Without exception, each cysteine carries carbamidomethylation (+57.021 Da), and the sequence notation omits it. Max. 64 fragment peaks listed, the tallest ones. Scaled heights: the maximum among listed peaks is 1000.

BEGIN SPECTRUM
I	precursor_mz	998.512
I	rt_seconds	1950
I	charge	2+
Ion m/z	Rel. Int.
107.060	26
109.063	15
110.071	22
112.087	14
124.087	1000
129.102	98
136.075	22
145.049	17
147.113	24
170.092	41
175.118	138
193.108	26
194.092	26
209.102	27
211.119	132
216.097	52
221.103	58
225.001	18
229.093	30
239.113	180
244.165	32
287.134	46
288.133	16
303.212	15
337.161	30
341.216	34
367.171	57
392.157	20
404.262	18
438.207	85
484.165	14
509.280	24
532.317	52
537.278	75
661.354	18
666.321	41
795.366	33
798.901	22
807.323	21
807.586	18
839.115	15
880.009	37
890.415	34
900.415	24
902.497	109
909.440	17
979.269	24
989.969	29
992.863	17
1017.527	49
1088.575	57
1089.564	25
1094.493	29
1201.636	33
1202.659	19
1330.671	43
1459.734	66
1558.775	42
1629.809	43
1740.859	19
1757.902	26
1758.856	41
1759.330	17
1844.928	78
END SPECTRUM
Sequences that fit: unknown
Neutral mass: 1995.009 Da

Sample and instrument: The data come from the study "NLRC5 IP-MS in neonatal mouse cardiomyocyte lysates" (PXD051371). The sample originates from Mus musculus. Neonatal mouse cardiomyocyte lysates were immunoprecipitated with an anti-NLRC5 antibody or control IgG to identify NLRC5-interacting proteins. Runs appear to come from two cell conditions, likely a negative control and NLRC5 overexpression. Digestion: trypsin. The mass spectrometer used was Q Exactive HF, with HCD as the fragmentation method.